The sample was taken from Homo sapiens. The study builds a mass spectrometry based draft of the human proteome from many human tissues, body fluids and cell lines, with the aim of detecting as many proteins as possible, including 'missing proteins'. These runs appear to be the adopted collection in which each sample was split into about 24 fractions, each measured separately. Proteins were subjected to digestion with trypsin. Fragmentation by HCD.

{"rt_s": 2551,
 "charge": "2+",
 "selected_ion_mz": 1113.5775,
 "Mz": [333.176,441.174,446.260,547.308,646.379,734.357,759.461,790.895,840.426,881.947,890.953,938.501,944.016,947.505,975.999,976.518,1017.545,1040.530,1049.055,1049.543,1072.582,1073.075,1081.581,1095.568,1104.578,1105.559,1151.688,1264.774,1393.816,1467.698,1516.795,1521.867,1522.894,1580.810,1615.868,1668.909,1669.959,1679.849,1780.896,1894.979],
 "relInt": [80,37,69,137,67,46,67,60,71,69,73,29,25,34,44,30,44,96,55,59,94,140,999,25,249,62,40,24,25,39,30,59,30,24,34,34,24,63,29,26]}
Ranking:
1. EGNGTVM(+15.99)GAEIRHVLVTLGEK (very strong)
Modified residues: oxidation on M7; Calculated mass: 2225.1474 Da; Intensity explained: 79%; Protein: Myosin light polypeptide 6 (MYL6, P60660)
Fragment annotation: {"y3+": 333.176, "b5-H2O+": 441.174, "y4+": 446.260, "y5+": 547.308, "y6+": 646.379, "b14++": 734.357, "y7+": 759.461, "b15++": 790.895, "b16++": 840.426, "b17-H2O++": 881.947, "b17++": 890.953, "b19++": 975.999, "b20++": 1040.530, "y20++": 1049.055, "p-CH4SO++": 1081.581, "p-H2O++": 1104.578, "y10+": 1151.688, "y11+": 1264.774, "y12+": 1393.816, "b14+": 1467.698, "b15-CH4SO+": 1516.795, "y14+": 1521.867, "y15+": 1668.909, "b16+": 1679.849, "b17+": 1780.896}